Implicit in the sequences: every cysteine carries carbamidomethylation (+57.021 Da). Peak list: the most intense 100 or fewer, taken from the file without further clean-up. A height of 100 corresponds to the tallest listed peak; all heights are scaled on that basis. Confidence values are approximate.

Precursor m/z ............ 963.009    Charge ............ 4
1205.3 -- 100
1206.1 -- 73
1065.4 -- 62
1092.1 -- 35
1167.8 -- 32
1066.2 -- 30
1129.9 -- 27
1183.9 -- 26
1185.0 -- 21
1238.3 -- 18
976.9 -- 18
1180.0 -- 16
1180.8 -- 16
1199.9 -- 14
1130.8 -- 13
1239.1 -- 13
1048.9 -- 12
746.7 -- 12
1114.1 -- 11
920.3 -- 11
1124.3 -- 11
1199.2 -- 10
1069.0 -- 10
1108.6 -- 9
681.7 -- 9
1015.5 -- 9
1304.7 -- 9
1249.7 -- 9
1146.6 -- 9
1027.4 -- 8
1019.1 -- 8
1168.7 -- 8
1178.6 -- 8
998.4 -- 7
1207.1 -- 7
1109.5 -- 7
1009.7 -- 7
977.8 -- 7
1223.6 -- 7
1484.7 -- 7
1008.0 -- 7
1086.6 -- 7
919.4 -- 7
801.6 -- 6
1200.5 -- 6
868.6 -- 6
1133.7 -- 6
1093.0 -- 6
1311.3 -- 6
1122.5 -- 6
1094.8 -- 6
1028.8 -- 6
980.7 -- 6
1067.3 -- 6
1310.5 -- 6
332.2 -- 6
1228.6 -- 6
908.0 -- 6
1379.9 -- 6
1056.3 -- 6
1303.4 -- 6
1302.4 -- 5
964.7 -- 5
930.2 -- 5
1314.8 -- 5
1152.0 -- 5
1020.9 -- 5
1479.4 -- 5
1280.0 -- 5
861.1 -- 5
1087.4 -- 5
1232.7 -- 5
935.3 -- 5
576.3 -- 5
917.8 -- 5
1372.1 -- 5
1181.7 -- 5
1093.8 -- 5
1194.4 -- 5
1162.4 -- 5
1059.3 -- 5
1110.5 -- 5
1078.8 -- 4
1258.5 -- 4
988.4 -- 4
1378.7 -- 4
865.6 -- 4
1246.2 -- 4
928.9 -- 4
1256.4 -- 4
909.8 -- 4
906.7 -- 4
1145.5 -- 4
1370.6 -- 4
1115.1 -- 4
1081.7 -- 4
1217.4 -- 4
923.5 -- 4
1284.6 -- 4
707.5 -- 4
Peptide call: HVIILMTDGLHNM[Oxidation]GGDPITVIDEIRDLLYIGKDR
How sure: 0.60
Other contenders: HVIILM[Oxidation]TDGLHNMGGDPITVIDEIRDLLYIGKDR (confidence 0.35)
These differ only in where the modification sits.
Source protein: Complement factor B (CFB, P00751) | Residues: 382-415 | Observed mass: 3848.007 Da
Identified fragments for the first candidate: 1205.3 (y32^3+) | 1065.4 (y18^2+) | 1092.1 (y29^3+) | 1129.9 (y30^3+) | 1238.3 (y33^3+) | 1180.0 (y21^2+ or b22^2+) | 746.7 (b13^2+) | 681.7 (y11^2+) | 332.2 (b3-H2O) | 576.3 (b5) | 1378.7 (y24^2+) | 923.5 (b8) | 707.5 (b6)

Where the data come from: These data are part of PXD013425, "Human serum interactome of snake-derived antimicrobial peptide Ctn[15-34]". Species of origin: Homo sapiens. Proteins were cut into peptides with trypsin. Precursors were fragmented using CID; instrument: LTQ Orbitrap Velos. Expect fragment mass errors of up to 0.5 m/z.